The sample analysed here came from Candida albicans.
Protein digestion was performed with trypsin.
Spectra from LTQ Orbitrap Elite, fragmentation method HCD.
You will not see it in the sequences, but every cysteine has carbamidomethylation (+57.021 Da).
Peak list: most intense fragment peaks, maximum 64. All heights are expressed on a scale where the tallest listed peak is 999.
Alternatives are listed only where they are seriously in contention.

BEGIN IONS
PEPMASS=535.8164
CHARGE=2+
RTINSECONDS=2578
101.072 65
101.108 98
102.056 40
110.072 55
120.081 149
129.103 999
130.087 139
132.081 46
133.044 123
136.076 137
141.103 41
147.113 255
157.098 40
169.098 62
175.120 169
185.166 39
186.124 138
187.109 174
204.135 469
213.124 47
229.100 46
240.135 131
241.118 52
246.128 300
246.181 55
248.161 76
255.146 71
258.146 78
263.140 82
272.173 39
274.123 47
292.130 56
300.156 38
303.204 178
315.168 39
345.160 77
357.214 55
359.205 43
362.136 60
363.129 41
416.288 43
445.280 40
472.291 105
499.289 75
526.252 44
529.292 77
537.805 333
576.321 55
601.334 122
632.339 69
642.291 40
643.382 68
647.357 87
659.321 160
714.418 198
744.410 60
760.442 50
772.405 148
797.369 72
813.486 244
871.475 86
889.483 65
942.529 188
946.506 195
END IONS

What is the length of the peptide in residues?
9 residues in total.

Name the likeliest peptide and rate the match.
KEVLELSPR
Reliability: 99%
Next best: none

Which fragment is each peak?
101.108 a1 | 102.056 imm. E | 175.120 y1 | 240.135 b2-H2O | 241.118 b2-NH3 | 255.146 y2-NH3 | 258.146 b2 | 272.173 y2 | 357.214 b3 | 359.205 y3 | 472.291 y4 | 601.334 y5 | 714.418 y6 | 813.486 y7 | 942.529 y8

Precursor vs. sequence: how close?
m/z (calc) = 535.8139; error = +4.7 ppm.

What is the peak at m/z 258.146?
The signal at m/z 258.146 is annotated b2: the first 2 residues (KE), charge 1+.